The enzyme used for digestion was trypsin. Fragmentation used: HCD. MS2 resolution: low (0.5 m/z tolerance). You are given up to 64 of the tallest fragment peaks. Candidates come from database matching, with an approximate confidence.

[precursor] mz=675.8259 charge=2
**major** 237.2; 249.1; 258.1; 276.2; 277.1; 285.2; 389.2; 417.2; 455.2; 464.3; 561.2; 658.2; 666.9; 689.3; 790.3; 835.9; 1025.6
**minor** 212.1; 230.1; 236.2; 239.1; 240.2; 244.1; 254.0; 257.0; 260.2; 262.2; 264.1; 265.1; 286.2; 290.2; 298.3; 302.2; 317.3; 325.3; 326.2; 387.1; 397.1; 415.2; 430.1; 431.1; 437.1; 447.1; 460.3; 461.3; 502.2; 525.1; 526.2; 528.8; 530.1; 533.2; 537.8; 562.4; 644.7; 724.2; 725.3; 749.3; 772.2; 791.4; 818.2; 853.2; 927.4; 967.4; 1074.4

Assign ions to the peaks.
290.2,y_2
689.3,y_6
790.3,y_7
927.4,y_8
464.3,y_8^2+
1074.4,y_9
537.8,y_9^2+
277.1,b_2
561.2,b_4
249.1,a_2
533.2,a_4
666.9,precursor-18^2+
562.4,b_4 iso1
791.4,y_7 iso1

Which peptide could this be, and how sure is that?
FEFHTGTLQDR - confident

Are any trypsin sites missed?
Zero missed sites.

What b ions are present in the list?
b2 and b4.